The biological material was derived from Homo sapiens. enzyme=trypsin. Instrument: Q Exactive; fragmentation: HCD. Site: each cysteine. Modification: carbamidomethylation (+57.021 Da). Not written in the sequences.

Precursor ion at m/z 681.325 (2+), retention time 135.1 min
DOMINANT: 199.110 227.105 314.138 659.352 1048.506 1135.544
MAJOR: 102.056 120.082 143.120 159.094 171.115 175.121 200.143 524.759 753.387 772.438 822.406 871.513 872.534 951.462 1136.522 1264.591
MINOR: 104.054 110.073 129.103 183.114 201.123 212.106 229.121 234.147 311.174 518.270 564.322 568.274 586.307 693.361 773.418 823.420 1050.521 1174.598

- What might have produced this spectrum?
  PESPEEEELFR (99%)

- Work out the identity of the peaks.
  imm. E 102.056, imm. F 120.082, y1 175.121, a2 199.110, b2 227.105, b3 314.138, y8(2+) 524.759, y4 564.322, y9(2+) 568.274, y5 693.361, y6 822.406, y7 951.462, y8 1048.506, y9 1135.544, y10 1264.591

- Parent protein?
  Acyl-coenzyme A thioesterase 9, mitochondrial (ACOT9, Q9Y305), residues 221 to 231.

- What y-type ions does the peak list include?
  y1, y4, y5, y6, y7, y8, y9 and y10.